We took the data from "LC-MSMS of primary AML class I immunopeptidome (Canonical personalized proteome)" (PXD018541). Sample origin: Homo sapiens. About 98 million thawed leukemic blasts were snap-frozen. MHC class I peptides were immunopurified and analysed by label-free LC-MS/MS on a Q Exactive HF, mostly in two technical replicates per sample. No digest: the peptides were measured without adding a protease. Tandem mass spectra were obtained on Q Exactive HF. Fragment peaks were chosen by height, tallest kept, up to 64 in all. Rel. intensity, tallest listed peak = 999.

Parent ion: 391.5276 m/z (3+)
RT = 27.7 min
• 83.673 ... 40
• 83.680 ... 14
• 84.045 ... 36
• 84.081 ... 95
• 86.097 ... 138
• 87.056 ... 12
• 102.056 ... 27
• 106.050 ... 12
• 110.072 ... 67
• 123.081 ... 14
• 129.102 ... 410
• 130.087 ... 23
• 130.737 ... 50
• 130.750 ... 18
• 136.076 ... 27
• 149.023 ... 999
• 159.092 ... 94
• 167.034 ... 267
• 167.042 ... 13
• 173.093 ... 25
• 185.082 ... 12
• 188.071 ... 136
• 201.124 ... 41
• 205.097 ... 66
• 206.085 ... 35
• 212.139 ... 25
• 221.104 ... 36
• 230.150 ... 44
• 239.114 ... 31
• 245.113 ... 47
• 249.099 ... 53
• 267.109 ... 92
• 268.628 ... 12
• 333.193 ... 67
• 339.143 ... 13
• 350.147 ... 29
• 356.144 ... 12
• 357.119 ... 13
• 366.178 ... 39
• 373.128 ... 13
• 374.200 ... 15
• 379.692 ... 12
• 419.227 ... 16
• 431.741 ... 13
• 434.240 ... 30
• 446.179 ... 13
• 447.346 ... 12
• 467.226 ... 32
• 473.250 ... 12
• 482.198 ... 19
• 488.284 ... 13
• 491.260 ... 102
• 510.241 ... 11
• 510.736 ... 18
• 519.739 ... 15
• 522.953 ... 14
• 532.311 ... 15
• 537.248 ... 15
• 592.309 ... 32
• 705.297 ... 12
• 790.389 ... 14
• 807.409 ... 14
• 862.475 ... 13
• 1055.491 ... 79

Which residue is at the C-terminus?
Tryptophan, W.

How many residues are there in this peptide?
Length: 10 residues.

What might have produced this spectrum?
VEHTNTGTKW (0.99)

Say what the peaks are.
84.045 imm. E-H2O | 84.081 imm. K-NH3 | 87.056 imm. N | 102.056 imm. E | 110.072 imm. H | 159.092 imm. W | 201.124 a2 | 205.097 y1 | 333.193 y2 | 366.178 b3 | 434.240 y3 | 467.226 b4 | 473.250 y4-H2O | 491.260 y4 | 537.248 y9 2+ | 592.309 y5 | 807.409 y7 | 1055.491 y9-H2O

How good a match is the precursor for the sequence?
The error is -1.0 ppm, given a calculated m/z of 391.5280.

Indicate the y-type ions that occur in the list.
y1, y2, y3, y4, y5, y7 and y9.

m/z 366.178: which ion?
The m/z 366.178 peak is b3, meaning the first 3 residues (VEH), charge 1+.